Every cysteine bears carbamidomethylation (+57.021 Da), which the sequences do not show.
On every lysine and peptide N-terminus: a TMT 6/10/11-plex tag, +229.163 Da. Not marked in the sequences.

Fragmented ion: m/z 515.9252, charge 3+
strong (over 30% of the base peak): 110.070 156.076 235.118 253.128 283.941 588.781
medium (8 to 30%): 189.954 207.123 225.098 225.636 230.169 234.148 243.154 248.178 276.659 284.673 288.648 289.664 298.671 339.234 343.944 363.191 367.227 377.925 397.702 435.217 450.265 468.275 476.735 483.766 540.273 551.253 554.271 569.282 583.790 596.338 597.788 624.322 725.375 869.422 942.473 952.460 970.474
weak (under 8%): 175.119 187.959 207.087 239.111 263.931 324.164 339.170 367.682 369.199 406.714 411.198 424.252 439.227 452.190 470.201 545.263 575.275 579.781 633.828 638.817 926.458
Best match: HTQESGTHSVPH
Estimated confidence: 0.99
PTMs: only the fixed ones | Precursor mass error: +0.2 ppm | Backbone bonds with an ion: 11 of 11 | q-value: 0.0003 | Source protein: Nucleolar protein 11 (Nol11, Q8BJW5) | Position in protein: 347-358 | Precursor neutral mass: 1544.754 Da | Termini: one end was not made by the enzyme | Residues the ladder does not order: none
Fragment assignments:
mz,ion
110.070,immonium H
156.076,y1
207.087,int HS-H2O
225.098,int HS
225.636,b2-H2O²⁺
230.169,whole tag
235.118,y2-H2O
239.111,int TH
253.128,y2
288.648,y5²⁺
289.664,b3-H2O²⁺
298.671,b3²⁺
324.164,int HSV
339.170,y6²⁺
339.234,a1
363.191,b4²⁺
367.227,b1
367.682,y7²⁺
397.702,b5-H2O²⁺
411.198,y8²⁺
435.217,b6²⁺
439.227,y4
450.265,b2-H2O
468.275,b2
476.735,b7-H2O²⁺
545.263,b8-H2O²⁺
554.271,b8²⁺
588.781,b9-H2O²⁺
596.338,b3
597.788,b9²⁺
725.375,b4
869.422,b6
952.460,b7-H2O
970.474,b7

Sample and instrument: Species listed for the study: Homo sapiens and Mus musculus. Conditions of this sample: method: TMT isobaric labelling, high pH reversed-phase fractionation, nanoLC-MS/MS DDA; fraction: fraction 3. Digestion protease: trypsin. Fragmentation was carried out by HCD.